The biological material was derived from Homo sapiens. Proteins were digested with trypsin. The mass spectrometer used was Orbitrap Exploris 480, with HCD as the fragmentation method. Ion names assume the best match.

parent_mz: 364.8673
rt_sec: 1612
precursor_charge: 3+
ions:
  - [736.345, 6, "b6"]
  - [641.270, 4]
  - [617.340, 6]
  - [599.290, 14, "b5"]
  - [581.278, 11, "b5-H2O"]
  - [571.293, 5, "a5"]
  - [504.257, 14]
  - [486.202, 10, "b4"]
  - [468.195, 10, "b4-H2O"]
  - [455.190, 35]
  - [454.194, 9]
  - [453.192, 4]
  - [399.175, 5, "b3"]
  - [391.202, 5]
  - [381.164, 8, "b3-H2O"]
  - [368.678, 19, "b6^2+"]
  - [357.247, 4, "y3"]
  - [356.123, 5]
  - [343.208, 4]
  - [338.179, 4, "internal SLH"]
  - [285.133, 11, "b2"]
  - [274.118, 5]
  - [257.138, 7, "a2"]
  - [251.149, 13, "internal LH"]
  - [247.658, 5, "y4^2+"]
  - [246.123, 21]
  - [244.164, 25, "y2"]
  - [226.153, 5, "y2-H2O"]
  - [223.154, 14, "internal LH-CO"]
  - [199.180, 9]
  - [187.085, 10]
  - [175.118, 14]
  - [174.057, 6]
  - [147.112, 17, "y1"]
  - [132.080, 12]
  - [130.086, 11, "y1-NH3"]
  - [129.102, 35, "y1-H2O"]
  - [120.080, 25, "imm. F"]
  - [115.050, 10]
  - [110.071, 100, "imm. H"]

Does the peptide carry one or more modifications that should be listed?
No modifications to list.

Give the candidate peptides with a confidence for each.
* HFNSLHIPK (prob. 99%)

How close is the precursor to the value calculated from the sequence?
Theoretical m/z 364.8698; mass error -6.9 ppm.

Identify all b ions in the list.
b2, b3, b4, b5 and b6.